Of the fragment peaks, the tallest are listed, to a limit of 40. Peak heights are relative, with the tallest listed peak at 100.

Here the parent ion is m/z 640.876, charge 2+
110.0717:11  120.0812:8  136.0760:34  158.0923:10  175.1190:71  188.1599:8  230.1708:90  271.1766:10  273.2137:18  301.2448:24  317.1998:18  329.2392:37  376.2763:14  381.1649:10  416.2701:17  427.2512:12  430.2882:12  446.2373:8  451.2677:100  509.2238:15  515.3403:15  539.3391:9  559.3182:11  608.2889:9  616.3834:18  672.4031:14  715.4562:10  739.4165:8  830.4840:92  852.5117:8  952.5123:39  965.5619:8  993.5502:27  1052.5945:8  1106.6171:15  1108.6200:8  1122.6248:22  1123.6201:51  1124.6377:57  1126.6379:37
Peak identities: y3 (451.2677) | b6 (830.4840) | whole tag (230.1708) | y1 (175.1190) | y8 (952.5123) | b1 (329.2392) | imm(Y) (136.0760) | b7 (993.5502) | a1 (301.2448) | b4 (616.3834) | b2 (416.2701) | b3 (515.3403) | y1-17 (158.0923) | y2-17 (271.1766) | b5 (715.4562)
Proposed peptides:
1. [+229.1629]-VSVTVDYIR, 0.99
Mods: a TMT 6/10/11-plex tag on the N-terminus
Formula: C55[13C]4H98N13[15N]O17
Theoretical neutral mass: 1279.7339 Da
Backbone bonds with an ion: 8 of 8
Precursor neutral mass: 1279.737 Da
Order not shown by the fragments: none

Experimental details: The sample was obtained from Rattus norvegicus. Sample details: material: adenohypophysis; multiplexed conditions: negative control and GnRH (gonadorelin) treated. Proteins were subjected to digestion with trypsin. MS2 spectra: HCD, acquired on Q Exactive HF.